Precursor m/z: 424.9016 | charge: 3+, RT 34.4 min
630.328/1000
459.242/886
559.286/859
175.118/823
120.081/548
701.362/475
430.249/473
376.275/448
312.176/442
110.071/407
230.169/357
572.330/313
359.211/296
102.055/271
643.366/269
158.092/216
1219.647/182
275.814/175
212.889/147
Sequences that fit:
#1 (+229.16)-EAEAAIFHR	99%
Modifications: a TMT 6/10/11-plex tag on the N-terminus; Formula: C54[13C]4H90N15[15N]O16; Calculated mass: 1271.6825 Da; Mass error: +0.3 ppm; Protein match: Pyruvate kinase (PKLR, A0A8V0ZG96); Organism: Gallus gallus; Observed mass: 1271.683 Da
Fragment assignments: 175.118 (y1 +R), 312.176 (y2 +H), 459.242 (y3 +F), 572.330 (y4 +I), 643.366 (y5 +A), 359.211 (b1 +(+229.16)-E), 430.249 (b2 +A), 559.286 (b3 +E), 630.328 (b4 +A), 701.362 (b5 +A), 158.092 (y1-17), 102.055 (imm(E)), 110.071 (imm(H)), 120.081 (imm(F)), 230.169 (whole tag)

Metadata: The material is from Gallus gallus. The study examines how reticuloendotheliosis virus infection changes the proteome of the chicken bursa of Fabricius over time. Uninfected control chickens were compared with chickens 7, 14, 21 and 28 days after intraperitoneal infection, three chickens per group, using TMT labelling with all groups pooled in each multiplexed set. Recorded for this sample: strain: specific-pathogen-free chicken; material: bursa of Fabricius; fraction: 5. Digestion protease: trypsin. Spectra from Q Exactive Plus, fragmentation method HCD.